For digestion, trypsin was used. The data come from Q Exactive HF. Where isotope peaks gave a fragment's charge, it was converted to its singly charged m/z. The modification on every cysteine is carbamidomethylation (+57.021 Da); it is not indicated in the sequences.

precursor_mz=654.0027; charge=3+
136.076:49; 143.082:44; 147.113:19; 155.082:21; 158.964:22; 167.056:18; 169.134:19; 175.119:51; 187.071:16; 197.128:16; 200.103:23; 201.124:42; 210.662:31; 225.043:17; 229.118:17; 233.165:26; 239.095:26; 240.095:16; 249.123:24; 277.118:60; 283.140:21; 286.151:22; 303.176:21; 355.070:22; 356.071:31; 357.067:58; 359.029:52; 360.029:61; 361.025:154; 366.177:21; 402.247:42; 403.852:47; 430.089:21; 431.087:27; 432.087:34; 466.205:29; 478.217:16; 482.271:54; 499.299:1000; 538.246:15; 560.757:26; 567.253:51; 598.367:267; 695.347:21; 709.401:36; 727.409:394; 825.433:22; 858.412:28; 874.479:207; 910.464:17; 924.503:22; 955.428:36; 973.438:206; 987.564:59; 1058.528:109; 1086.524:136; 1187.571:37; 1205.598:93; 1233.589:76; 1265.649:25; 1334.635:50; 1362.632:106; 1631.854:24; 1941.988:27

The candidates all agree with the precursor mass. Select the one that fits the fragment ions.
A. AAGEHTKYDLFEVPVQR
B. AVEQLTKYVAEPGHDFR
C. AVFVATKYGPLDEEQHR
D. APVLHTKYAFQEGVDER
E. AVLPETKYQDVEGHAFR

Choice A (AAGEHTKYDLFEVPVQR). Ion types: b and y; matched: 20 for A, 1 for B, 1 for C, 1 for D and 1 for E.

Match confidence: almost certain
Interpreted peaks: 136.076 = Y immonium; 143.082 = b2; 169.134 = VP-28 internal; 175.119 = y1; 187.071 = GE internal; 197.128 = VP internal; 200.103 = b3; 201.124 = DL-28 internal; 229.118 = DL internal; 249.123 = FE-28 internal; 277.118 = FE internal; 286.151 = y2-17; 303.176 = y2; 402.247 = y3; 466.205 = b5; 478.217 = b9-18^2+; 482.271 = y4-17; 499.299 = y4; 567.253 = b6; 598.367 = y5; 695.347 = b7; 709.401 = y6-18; 727.409 = y6; 858.412 = b8; 874.479 = y7; 955.428 = b9-18; 973.438 = b9; 987.564 = y8; 1058.528 = a10; 1086.524 = b10; 1205.598 = a11; 1233.589 = b11; 1265.649 = y10; 1334.635 = a12; 1362.632 = b12; 1631.854 = y13